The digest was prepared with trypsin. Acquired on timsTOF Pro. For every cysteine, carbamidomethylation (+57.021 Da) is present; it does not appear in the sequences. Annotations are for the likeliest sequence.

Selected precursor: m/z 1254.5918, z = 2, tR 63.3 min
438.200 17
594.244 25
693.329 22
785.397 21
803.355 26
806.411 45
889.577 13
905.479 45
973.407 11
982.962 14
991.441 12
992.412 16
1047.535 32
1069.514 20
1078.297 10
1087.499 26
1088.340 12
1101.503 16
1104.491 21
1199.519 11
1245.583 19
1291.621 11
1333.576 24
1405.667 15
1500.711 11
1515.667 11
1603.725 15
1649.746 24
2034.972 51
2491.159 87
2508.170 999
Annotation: y_5 (594.244), y_6 +V (693.329), y_7 +I (806.411), y_8 +V (905.479), y_10 +AA (1047.535), y_21 (2034.972), b_9 (803.355), b_11 +ST (991.441), b_14 +IND (1333.576), b_18 (1603.725), y_15-NH3 (1500.711), b_11-H2O (973.407), b_12-NH3 (1087.499), b_17-NH3 (1515.667), precursor-H2O(2+) (1245.583)
Rank 1: DGTVTAGNSSTINDGAAAVIVCSAEK
Estimated confidence: highly likely, 90%
Modified residues: only the fixed ones
Theoretical neutral mass: 2507.1810 Da
Precursor error: -4.7 ppm
Explained intensity: 22%
Backbone bonds with an ion: 9 of 25
Order not fixed by the main ion series: D1-T5, A6-S9, S10-T11, I12-D14, G15-A16, C22-K26